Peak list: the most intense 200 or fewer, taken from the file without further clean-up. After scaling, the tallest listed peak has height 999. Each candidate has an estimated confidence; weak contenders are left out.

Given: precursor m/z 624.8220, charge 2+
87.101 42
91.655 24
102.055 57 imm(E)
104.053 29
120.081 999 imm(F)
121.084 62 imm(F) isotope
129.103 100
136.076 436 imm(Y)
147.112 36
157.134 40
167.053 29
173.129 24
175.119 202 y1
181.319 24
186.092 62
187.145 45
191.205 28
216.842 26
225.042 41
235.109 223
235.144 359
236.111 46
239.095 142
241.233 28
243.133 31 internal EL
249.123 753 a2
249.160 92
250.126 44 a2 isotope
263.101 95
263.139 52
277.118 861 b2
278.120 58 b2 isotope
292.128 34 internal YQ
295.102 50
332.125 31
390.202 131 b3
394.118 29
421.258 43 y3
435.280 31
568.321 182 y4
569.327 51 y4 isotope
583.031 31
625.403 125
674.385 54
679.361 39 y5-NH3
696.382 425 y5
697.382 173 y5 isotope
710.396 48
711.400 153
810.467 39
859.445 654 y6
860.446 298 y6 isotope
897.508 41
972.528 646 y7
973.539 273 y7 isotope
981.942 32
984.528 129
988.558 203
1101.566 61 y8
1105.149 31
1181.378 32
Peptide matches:
#1 FELYQFFVR: firm
Modifications: none
Elemental formula: C63H85N13O14
Error: -3.6 ppm
Species: Homo sapiens
Observed mass: 1247.629 Da

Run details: The sample originates from Homo sapiens. Experimental condition: run type: fraction series; strain: MHCC97H; material: cells; health: hepatocellular carcinoma; method: Q Exactive, data-dependent LC-MS/MS; fraction: fraction 19. Dissociation method: HCD.